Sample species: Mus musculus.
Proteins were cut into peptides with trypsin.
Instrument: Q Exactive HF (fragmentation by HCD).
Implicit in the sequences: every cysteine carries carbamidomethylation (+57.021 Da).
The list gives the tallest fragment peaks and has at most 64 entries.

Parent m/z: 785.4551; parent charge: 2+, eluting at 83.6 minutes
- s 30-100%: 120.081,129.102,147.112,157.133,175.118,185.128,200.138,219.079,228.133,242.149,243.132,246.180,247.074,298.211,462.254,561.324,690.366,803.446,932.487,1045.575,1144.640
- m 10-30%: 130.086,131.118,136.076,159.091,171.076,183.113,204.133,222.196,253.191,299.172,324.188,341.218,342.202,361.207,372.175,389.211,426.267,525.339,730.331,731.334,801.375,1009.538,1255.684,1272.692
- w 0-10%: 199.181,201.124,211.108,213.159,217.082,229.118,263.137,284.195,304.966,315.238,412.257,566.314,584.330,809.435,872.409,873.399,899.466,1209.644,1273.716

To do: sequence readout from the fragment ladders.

The precursor ion (m/z 785.4551, charge 2+) has a neutral mass of 1568.896 Da.

y ladder (C-terminus first), start = water + proton (19.018):
y1 147.112: +128.094 = K
y2 246.180: +99.068 = V
y3 361.207: +115.027 = D
y4 462.254: +101.047 = T
y5 561.324: +99.070 = V
y6 690.366: +129.042 = E
y7 803.446: +113.080 = L/I
y8 932.487: +129.041 = E
y9 1045.575: +113.088 = L/I
y10 1144.640: +99.065 = V
y11 1272.692: +128.052 = Q
What remains between the final y ion and the whole peptide (MH+)? 297.21 = a gap that this step does not resolve

The b-ion series, read from the N-terminus, with a start of 1.007 (one proton):
b2 185.128: +184.121 = perhaps A + L/I (order unknown)
b3 298.211: +113.083 = L/I
b4 426.267: +128.056 = Q
b5 525.339: +99.072 = V

Reading, N- to C-terminus: [184.121]LQVLELEVTDVK (unresolved stretches are given as masses). Leu and Ile weigh the same, so both are written L.

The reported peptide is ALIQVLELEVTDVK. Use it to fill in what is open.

- AL: calculated 184.121, observed 184.121
Calculated mass 1568.903 Da; observed 1568.896 Da.

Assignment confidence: 99%
Assigned peaks: 129.102 [y(1)-H2O], 130.086 [y(1)-NH3], 147.112 [y(1)], 157.133 [a(2)], 183.113 [internal VT-H2O], 185.128 [b(2)], 200.138 [internal QV-CO], 201.124 [internal VT], 211.108 [internal EV-H2O], 213.159 [internal VL], 217.082 [internal TD], 228.133 [internal QV], 229.118 [internal EV], 242.149 [internal IQ], 243.132 [internal LE], 246.180 [y(2)], 298.211 [b(3)], 324.188 [internal VLE-H2O], 341.218 [internal IQV], 342.202 [internal VLE], 361.207 [y(3)], 372.175 [internal ELE], 426.267 [b(4)], 462.254 [y(4)], 525.339 [b(5)], 561.324 [y(5)], 690.366 [y(6)], 803.446 [y(7)], 932.487 [y(8)], 1045.575 [y(9)], 1144.640 [y(10)], 1255.684 [y(11)-NH3], 1272.692 [y(11)]